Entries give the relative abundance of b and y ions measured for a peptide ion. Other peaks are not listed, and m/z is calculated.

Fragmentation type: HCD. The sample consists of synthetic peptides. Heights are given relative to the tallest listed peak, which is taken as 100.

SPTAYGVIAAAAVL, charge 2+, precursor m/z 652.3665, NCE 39
931.49|50.4% <b(10)>;
860.45|79.2% <b(9)>;
789.41|94.8% <b(8)>;
676.33|100.0% <b(7)>;
577.26|30.3% <b(6)>;
231.17|50.4% <y(2)>;
132.10|54.6% <y(1)>

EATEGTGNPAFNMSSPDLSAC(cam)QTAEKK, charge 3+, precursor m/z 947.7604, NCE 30
1766.80|4.2% <y(16)>;
1652.76|4.4% <y(15)>;
1521.72|18.6% <y(14)>;
1434.69|18.3% <y(13)>;
1347.66|60.1% <y(12)>;
1321.10|3.2% <y(25)++>;
1270.57|6.2% <y(24)++>;
1250.60|5.3% <y(11)>;
1206.05|16.4% <y(23)++>;
1189.51|5.4% <b(12)>;
1177.54|6.9% <y(22)++>;
1135.58|20.1% <y(10)>;
1127.02|14.7% <y(21)++>;
1098.51|7.7% <y(20)++>;
1075.47|4.1% <b(11)>;
1041.49|100.0% <y(19)++>;
1022.49|35.7% <y(9)>;
992.96|8.2% <y(18)++>;
957.44|17.3% <y(17)++>;
935.46|20.0% <y(8)>;
928.40|4.4% <b(10)>;
883.91|13.4% <y(16)++>;
864.42|19.0% <y(7)>;
857.36|4.2% <b(9)>;
826.88|6.2% <y(15)++>;
761.36|12.6% <y(14)++>;
760.31|14.2% <b(8)>;
717.85|14.1% <y(13)++>;
704.39|9.2% <y(6)>;
674.33|48.4% <y(12)++>;
646.27|2.3% <b(7)>;
589.25|3.7% <b(6)>;
576.34|13.2% <y(5)>;
568.29|5.9% <y(10)++>;
511.75|9.8% <y(9)++>;
488.20|5.8% <b(5)>;
475.29|13.3% <y(4)>;
468.23|5.5% <y(8)++>;
432.72|1.2% <y(7)++>;
431.18|6.3% <b(4)>;
404.25|9.7% <y(3)>;
302.13|19.4% <b(3)>;
275.21|20.2% <y(2)>;
201.09|27.2% <b(2)>;
147.11|8.2% <y(1)>

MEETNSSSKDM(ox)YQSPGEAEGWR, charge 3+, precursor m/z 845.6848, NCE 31
1634.63|1.9% <b(14)>;
1541.63|2.8% <y(13)>;
1426.61|2.7% <y(12)>;
1419.54|1.9% <b(12)>;
1279.57|5.3% <y(11)>;
1256.48|2.6% <b(11)>;
1202.50|5.1% <y(21)++>;
1137.98|11.2% <y(20)++>;
1116.51|10.5% <y(10)>;
1109.44|2.8% <b(10)>;
1073.46|13.9% <y(19)++>;
1022.94|11.4% <y(18)++>;
988.45|62.7% <y(9)>;
965.92|10.4% <y(17)++>;
922.40|6.1% <y(16)++>;
901.42|100.0% <y(8)>;
878.88|4.6% <y(15)++>;
835.37|4.4% <y(14)++>;
817.82|2.7% <b(14)++>;
804.36|19.5% <y(7)>;
747.34|5.9% <y(6)>;
692.26|2.5% <b(6)>;
628.74|2.4% <b(11)++>;
618.30|20.3% <y(5)>;
605.22|1.7% <b(5)>;
555.22|2.3% <b(10)++>;
547.26|6.6% <y(4)>;
494.73|6.1% <y(9)++>;
491.18|6.1% <b(4)>;
451.21|44.6% <y(8)++>;
418.22|16.1% <y(3)>;
390.13|16.7% <b(3)>;
361.20|1.9% <y(2)>;
261.09|49.9% <b(2)>;
175.12|9.3% <y(1)>